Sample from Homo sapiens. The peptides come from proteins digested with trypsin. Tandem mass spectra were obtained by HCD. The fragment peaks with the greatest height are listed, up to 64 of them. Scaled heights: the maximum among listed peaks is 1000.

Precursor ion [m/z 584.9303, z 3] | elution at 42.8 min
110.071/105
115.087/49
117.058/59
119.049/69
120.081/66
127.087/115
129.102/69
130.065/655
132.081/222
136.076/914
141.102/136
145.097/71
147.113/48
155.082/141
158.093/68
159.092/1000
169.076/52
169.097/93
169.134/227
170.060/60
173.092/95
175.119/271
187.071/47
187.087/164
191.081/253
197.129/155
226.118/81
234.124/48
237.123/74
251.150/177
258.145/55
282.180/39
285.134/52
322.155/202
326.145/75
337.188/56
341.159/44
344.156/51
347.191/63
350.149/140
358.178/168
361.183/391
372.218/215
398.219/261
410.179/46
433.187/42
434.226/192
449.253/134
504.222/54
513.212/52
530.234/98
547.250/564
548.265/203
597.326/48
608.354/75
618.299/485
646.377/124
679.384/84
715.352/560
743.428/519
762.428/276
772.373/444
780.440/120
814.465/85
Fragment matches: y1 +R at 175.119, y3 +GE at 361.183, y5 +AW at 618.299, y6 +P at 715.352, y6²⁺ at 358.178, y7 +G at 772.373, b2 +YW at 350.149, y1-NH3 at 158.093, y3-NH3 at 344.156, y4-NH3 at 530.234, b3-H2O at 433.187, b4-H2O at 504.222, a2 at 322.155, int(GP-CO) at 127.087, int(PA-CO) at 141.102, int(TA-CO) at 145.097, int(GP) at 155.082, int(PA) at 169.097, int(TA) at 173.092, int(AN[Deamidated]) at 187.071, int(GPA) at 226.118, int(WGP) at 341.159, Y immonium at 136.076, W immonium at 159.092
Best hit: YWTAAN[Deamidated]SWGPAWGER
Confidence: probable, 90%
Calculated monoisotopic mass: 1751.7692 Da; Share of listed intensity explained: 49%; Measured neutral mass: 1751.769 Da; Stretches of unproven order: Y1-W2, T3-W8, A11-W12, G13-E14